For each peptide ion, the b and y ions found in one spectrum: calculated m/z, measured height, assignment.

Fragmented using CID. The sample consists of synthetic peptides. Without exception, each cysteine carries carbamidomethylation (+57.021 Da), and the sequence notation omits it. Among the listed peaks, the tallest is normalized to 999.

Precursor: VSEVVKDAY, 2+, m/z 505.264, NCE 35
peak_mz 182.081 | ab 426 | ann y(1),
peak_mz 187.108 | ab 225 | ann b(2),
peak_mz 253.118 | ab 45 | ann y(2),
peak_mz 298.158 | ab 285 | ann y(5)^2,
peak_mz 316.150 | ab 239 | ann b(3),
peak_mz 321.695 | ab 3 | ann b(6)^2,
peak_mz 347.692 | ab 2 | ann y(6)^2,
peak_mz 368.145 | ab 42 | ann y(3),
peak_mz 379.208 | ab 19 | ann b(7)^2,
peak_mz 412.213 | ab 79 | ann y(7)^2,
peak_mz 415.219 | ab 640 | ann b(4),
peak_mz 455.729 | ab 100 | ann y(8)^2,
peak_mz 496.240 | ab 999 | ann y(4),
peak_mz 514.287 | ab 119 | ann b(5),
peak_mz 595.309 | ab 874 | ann y(5),
peak_mz 642.382 | ab 45 | ann b(6),
peak_mz 694.377 | ab 540 | ann y(6),
peak_mz 757.409 | ab 71 | ann b(7),
peak_mz 823.420 | ab 643 | ann y(7),
peak_mz 828.446 | ab 900 | ann b(8),
peak_mz 910.452 | ab 206 | ann y(8)

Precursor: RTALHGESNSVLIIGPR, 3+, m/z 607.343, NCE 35
peak_mz 175.119 | ab 18 | ann y(1),
peak_mz 258.156 | ab 45 | ann b(2),
peak_mz 272.172 | ab 79 | ann y(2),
peak_mz 278.184 | ab 25 | ann y(5)^2,
peak_mz 290.172 | ab 110 | ann b(5)^2,
peak_mz 318.682 | ab 98 | ann b(6)^2,
peak_mz 329.193 | ab 360 | ann y(3),
peak_mz 383.204 | ab 334 | ann b(7)^2,
peak_mz 384.261 | ab 17 | ann y(7)^2,
peak_mz 426.720 | ab 93 | ann b(8)^2,
peak_mz 442.277 | ab 611 | ann y(4),
peak_mz 483.741 | ab 293 | ann b(9)^2,
peak_mz 527.257 | ab 618 | ann b(10)^2,
peak_mz 528.314 | ab 91 | ann y(10)^2,
peak_mz 555.361 | ab 532 | ann y(5),
peak_mz 576.791 | ab 611 | ann b(11)^2,
peak_mz 579.336 | ab 443 | ann b(5),
peak_mz 621.346 | ab 24 | ann y(12)^2,
peak_mz 633.333 | ab 505 | ann b(12)^2,
peak_mz 636.358 | ab 28 | ann b(6),
peak_mz 668.445 | ab 999 | ann y(6),
peak_mz 689.875 | ab 547 | ann y(13)^2,
peak_mz 746.418 | ab 458 | ann y(14)^2,
peak_mz 765.400 | ab 68 | ann b(7),
peak_mz 767.514 | ab 283 | ann y(7),
peak_mz 774.928 | ab 59 | ann b(15)^2,
peak_mz 823.455 | ab 22 | ann b(16)^2,
peak_mz 832.460 | ab 49 | ann y(16)^2,
peak_mz 852.432 | ab 37 | ann b(8),
peak_mz 854.546 | ab 198 | ann y(8),
peak_mz 966.475 | ab 22 | ann b(9),
peak_mz 968.589 | ab 74 | ann y(9),
peak_mz 1053.507 | ab 11 | ann b(10),
peak_mz 1055.621 | ab 116 | ann y(10),
peak_mz 1152.576 | ab 20 | ann b(11),
peak_mz 1184.663 | ab 5 | ann y(11),
peak_mz 1241.685 | ab 50 | ann y(12),
peak_mz 1265.660 | ab 15 | ann b(12),
peak_mz 1378.744 | ab 5 | ann y(13)

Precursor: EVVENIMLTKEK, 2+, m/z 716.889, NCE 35
peak_mz 229.118 | ab 117 | ann b(2),
peak_mz 276.155 | ab 79 | ann y(2),
peak_mz 328.187 | ab 44 | ann b(3),
peak_mz 375.215 | ab 2 | ann y(6)^2,
peak_mz 404.250 | ab 128 | ann y(3),
peak_mz 457.229 | ab 53 | ann b(4),
peak_mz 488.778 | ab 78 | ann y(8)^2,
peak_mz 505.298 | ab 306 | ann y(4),
peak_mz 553.300 | ab 289 | ann y(9)^2,
peak_mz 571.272 | ab 114 | ann b(5),
peak_mz 579.315 | ab 5 | ann b(10)^2,
peak_mz 602.834 | ab 999 | ann y(10)^2,
peak_mz 618.382 | ab 307 | ann y(5),
peak_mz 643.837 | ab 25 | ann b(11)^2,
peak_mz 652.368 | ab 170 | ann y(11)^2,
peak_mz 684.356 | ab 160 | ann b(6),
peak_mz 749.423 | ab 675 | ann y(6),
peak_mz 815.397 | ab 56 | ann b(7),
peak_mz 862.507 | ab 227 | ann y(7),
peak_mz 928.481 | ab 44 | ann b(8),
peak_mz 976.550 | ab 477 | ann y(8),
peak_mz 1029.529 | ab 65 | ann b(9),
peak_mz 1105.592 | ab 451 | ann y(9),
peak_mz 1157.623 | ab 21 | ann b(10),
peak_mz 1204.661 | ab 280 | ann y(10),
peak_mz 1286.666 | ab 108 | ann b(11),
peak_mz 1303.729 | ab 2 | ann y(11)

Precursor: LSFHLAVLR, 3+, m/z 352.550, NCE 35
peak_mz 144.605 | ab 1 | ann y(2)^2,
peak_mz 175.119 | ab 29 | ann y(1),
peak_mz 194.139 | ab 4 | ann y(3)^2,
peak_mz 201.123 | ab 148 | ann b(2),
peak_mz 243.129 | ab 5 | ann b(4)^2,
peak_mz 286.200 | ab 62 | ann y(5)^2,
peak_mz 288.203 | ab 45 | ann y(2),
peak_mz 299.671 | ab 45 | ann b(5)^2,
peak_mz 335.190 | ab 157 | ann b(6)^2,
peak_mz 384.724 | ab 39 | ann b(7)^2,
peak_mz 387.271 | ab 102 | ann y(3),
peak_mz 428.264 | ab 695 | ann y(7)^2,
peak_mz 441.266 | ab 4 | ann b(8)^2,
peak_mz 458.309 | ab 84 | ann y(4),
peak_mz 471.780 | ab 999 | ann y(8)^2,
peak_mz 485.251 | ab 48 | ann b(4),
peak_mz 571.393 | ab 39 | ann y(5),
peak_mz 598.335 | ab 1 | ann b(5),
peak_mz 669.372 | ab 10 | ann b(6),
peak_mz 708.452 | ab 3 | ann y(6),
peak_mz 768.440 | ab 2 | ann b(7)

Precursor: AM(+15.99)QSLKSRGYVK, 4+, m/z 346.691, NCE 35
peak_mz 123.594 | ab 1 | ann y(2)^2,
peak_mz 147.113 | ab 30 | ann y(1),
peak_mz 205.126 | ab 3 | ann y(3)^2,
peak_mz 219.080 | ab 22 | ann b(2),
peak_mz 237.138 | ab 4 | ann y(6)^3,
peak_mz 246.181 | ab 18 | ann y(2),
peak_mz 279.836 | ab 8 | ann y(7)^3,
peak_mz 306.832 | ab 6 | ann b(8)^3,
peak_mz 317.531 | ab 43 | ann y(8)^3,
peak_mz 325.840 | ab 28 | ann b(9)^3,
peak_mz 338.178 | ab 41 | ann b(6)^2,
peak_mz 346.542 | ab 2 | ann y(9)^3,
peak_mz 355.203 | ab 31 | ann y(6)^2,
peak_mz 380.194 | ab 38 | ann b(10)^3,
peak_mz 381.694 | ab 6 | ann b(7)^2,
peak_mz 389.228 | ab 314 | ann y(10)^3,
peak_mz 409.245 | ab 16 | ann y(3),
peak_mz 413.217 | ab 47 | ann b(11)^3,
peak_mz 419.251 | ab 213 | ann y(7)^2,
peak_mz 434.170 | ab 245 | ann b(4),
peak_mz 438.240 | ab 999 | ann y(11)^3,
peak_mz 466.266 | ab 6 | ann y(4),
peak_mz 475.793 | ab 30 | ann y(8)^2,
peak_mz 519.309 | ab 52 | ann y(9)^2,
peak_mz 547.254 | ab 4 | ann b(5),
peak_mz 569.787 | ab 27 | ann b(10)^2,
peak_mz 619.322 | ab 2 | ann b(11)^2,
peak_mz 622.367 | ab 2 | ann y(5),
peak_mz 675.349 | ab 1 | ann b(6),
peak_mz 709.399 | ab 3 | ann y(6)

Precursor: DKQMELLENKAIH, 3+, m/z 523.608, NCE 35
peak_mz 156.077 | ab 272 | ann y(1),
peak_mz 244.129 | ab 242 | ann b(2),
peak_mz 252.118 | ab 18 | ann b(4)^2,
peak_mz 269.161 | ab 82 | ann y(2),
peak_mz 291.672 | ab 140 | ann y(5)^2,
peak_mz 340.198 | ab 130 | ann y(3),
peak_mz 356.193 | ab 124 | ann y(6)^2,
peak_mz 372.188 | ab 132 | ann b(3),
peak_mz 373.181 | ab 145 | ann b(6)^2,
peak_mz 412.735 | ab 147 | ann y(7)^2,
peak_mz 429.723 | ab 55 | ann b(7)^2,
peak_mz 468.293 | ab 124 | ann y(4),
peak_mz 469.277 | ab 671 | ann y(8)^2,
peak_mz 494.244 | ab 289 | ann b(8)^2,
peak_mz 503.228 | ab 260 | ann b(4),
peak_mz 533.798 | ab 67 | ann y(9)^2,
peak_mz 551.266 | ab 45 | ann b(9)^2,
peak_mz 582.336 | ab 290 | ann y(5),
peak_mz 599.318 | ab 630 | ann y(10)^2,
peak_mz 615.313 | ab 128 | ann b(10)^2,
peak_mz 632.271 | ab 304 | ann b(5),
peak_mz 650.832 | ab 269 | ann b(11)^2,
peak_mz 663.348 | ab 999 | ann y(11)^2,
peak_mz 707.374 | ab 471 | ann b(12)^2,
peak_mz 711.378 | ab 307 | ann y(6),
peak_mz 727.395 | ab 138 | ann y(12)^2,
peak_mz 745.355 | ab 165 | ann b(6),
peak_mz 824.462 | ab 66 | ann y(7),
peak_mz 858.439 | ab 73 | ann b(7),
peak_mz 937.547 | ab 19 | ann y(8),
peak_mz 987.482 | ab 62 | ann b(8),
peak_mz 1066.589 | ab 4 | ann y(9),
peak_mz 1229.620 | ab 11 | ann b(10),
peak_mz 1300.657 | ab 5 | ann b(11)

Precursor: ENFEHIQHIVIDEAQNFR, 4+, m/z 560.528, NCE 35
peak_mz 175.119 | ab 50 | ann y(1),
peak_mz 218.619 | ab 20 | ann y(3)^2,
peak_mz 244.093 | ab 28 | ann b(2),
peak_mz 282.648 | ab 98 | ann y(4)^2,
peak_mz 318.167 | ab 85 | ann y(5)^2,
peak_mz 322.187 | ab 109 | ann y(2),
peak_mz 329.135 | ab 14 | ann b(5)^2,
peak_mz 382.688 | ab 24 | ann y(6)^2,
peak_mz 383.521 | ab 21 | ann b(9)^3,
peak_mz 391.161 | ab 21 | ann b(3),
peak_mz 416.544 | ab 28 | ann b(10)^3,
peak_mz 436.230 | ab 553 | ann y(3),
peak_mz 440.201 | ab 20 | ann y(7)^2,
peak_mz 454.238 | ab 37 | ann b(11)^3,
peak_mz 490.588 | ab 53 | ann y(12)^3,
peak_mz 518.236 | ab 51 | ann b(8)^2,
peak_mz 520.204 | ab 33 | ann b(4),
peak_mz 528.283 | ab 66 | ann y(13)^3,
peak_mz 535.595 | ab 252 | ann b(13)^3,
peak_mz 546.278 | ab 231 | ann y(9)^2,
peak_mz 559.274 | ab 1 | ann b(14)^3,
peak_mz 564.289 | ab 14 | ann y(4),
peak_mz 574.778 | ab 22 | ann b(9)^2,
peak_mz 616.983 | ab 36 | ann y(15)^3,
peak_mz 624.312 | ab 97 | ann b(10)^2,
peak_mz 635.326 | ab 207 | ann y(5),
peak_mz 639.974 | ab 22 | ann b(16)^3,
peak_mz 657.263 | ab 18 | ann b(5),
peak_mz 666.006 | ab 28 | ann y(16)^3,
peak_mz 680.854 | ab 44 | ann b(11)^2,
peak_mz 688.997 | ab 31 | ann b(17)^3,
peak_mz 735.378 | ab 110 | ann y(12)^2,
peak_mz 738.367 | ab 116 | ann b(12)^2,
peak_mz 764.369 | ab 19 | ann y(6),
peak_mz 770.347 | ab 11 | ann b(6),
peak_mz 791.920 | ab 65 | ann y(13)^2,
peak_mz 802.889 | ab 999 | ann b(13)^2,
peak_mz 838.407 | ab 251 | ann b(14)^2,
peak_mz 860.450 | ab 16 | ann y(14)^2,
peak_mz 879.396 | ab 19 | ann y(7),
peak_mz 898.405 | ab 4 | ann b(7),
peak_mz 902.437 | ab 36 | ann b(15)^2,
peak_mz 924.971 | ab 4 | ann y(15)^2,
peak_mz 959.458 | ab 4 | ann b(16)^2,
peak_mz 992.480 | ab 17 | ann y(8),
peak_mz 998.505 | ab 2 | ann y(16)^2,
peak_mz 1035.464 | ab 1 | ann b(8),
peak_mz 1091.548 | ab 2 | ann y(9),
peak_mz 1148.548 | ab 3 | ann b(9),
peak_mz 1247.617 | ab 1 | ann b(10)

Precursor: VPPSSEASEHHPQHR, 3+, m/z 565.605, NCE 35
peak_mz 175.119 | ab 1 | ann y(1),
peak_mz 197.128 | ab 42 | ann b(2),
peak_mz 269.148 | ab 2 | ann y(4)^2,
peak_mz 294.181 | ab 1 | ann b(3),
peak_mz 337.678 | ab 6 | ann y(5)^2,
peak_mz 381.213 | ab 2 | ann b(4),
peak_mz 406.207 | ab 23 | ann y(6)^2,
peak_mz 440.236 | ab 2 | ann y(3),
peak_mz 468.245 | ab 1 | ann b(5),
peak_mz 511.233 | ab 4 | ann b(10)^2,
peak_mz 514.244 | ab 1 | ann y(8)^2,
peak_mz 537.289 | ab 25 | ann y(4),
peak_mz 579.762 | ab 5 | ann b(11)^2,
peak_mz 597.288 | ab 4 | ann b(6),
peak_mz 657.800 | ab 10 | ann y(11)^2,
peak_mz 668.325 | ab 4 | ann b(7),
peak_mz 674.348 | ab 6 | ann y(5),
peak_mz 701.316 | ab 20 | ann y(12)^2,
peak_mz 749.843 | ab 999 | ann y(13)^2,
peak_mz 760.847 | ab 16 | ann b(14)^2,
peak_mz 798.369 | ab 28 | ann y(14)^2,
peak_mz 811.407 | ab 4 | ann y(6),
peak_mz 884.400 | ab 5 | ann b(9),
peak_mz 1021.458 | ab 1 | ann b(10)